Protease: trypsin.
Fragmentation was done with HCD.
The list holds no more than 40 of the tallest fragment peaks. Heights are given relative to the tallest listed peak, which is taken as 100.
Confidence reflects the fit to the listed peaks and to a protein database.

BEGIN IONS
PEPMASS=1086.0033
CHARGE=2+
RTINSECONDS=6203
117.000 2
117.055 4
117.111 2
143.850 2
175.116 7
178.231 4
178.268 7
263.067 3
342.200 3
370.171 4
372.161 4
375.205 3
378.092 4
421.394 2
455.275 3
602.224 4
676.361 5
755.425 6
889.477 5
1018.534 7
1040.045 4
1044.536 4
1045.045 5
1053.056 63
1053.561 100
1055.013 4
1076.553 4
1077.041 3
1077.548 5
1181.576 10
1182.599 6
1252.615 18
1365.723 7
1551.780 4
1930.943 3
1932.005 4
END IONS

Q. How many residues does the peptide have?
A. Peptide length = 18 residues.

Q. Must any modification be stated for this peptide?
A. Yes. Mods: oxidation on M3.

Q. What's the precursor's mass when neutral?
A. M = (m/z − 1.00728) × 2 = 2169.992 Da.

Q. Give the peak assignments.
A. 175.12 = y(1) | 375.21 = y(3) | 676.36 = y(6) | 889.48 = y(8) | 1018.53 = y(9) | 1181.58 = y(10) | 1252.62 = y(11) | 1365.72 = y(12) | 1551.78 = y(13) | 372.16 = b(3)-18 | 602.22 = b(5)-18

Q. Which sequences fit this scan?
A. EIM(+15.99)DDWLAYENVTSLEAR
P(correct): 99%

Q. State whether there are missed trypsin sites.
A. None present.

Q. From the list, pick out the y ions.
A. y1, y3, y6, y8, y9, y10, y11, y12 and y13.

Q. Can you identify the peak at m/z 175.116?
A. At m/z 175.116: y(1), corresponding to the last residue (R), charge 1+.

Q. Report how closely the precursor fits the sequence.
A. The computed m/z is 1086.0017; the error is therefore +1.5 ppm.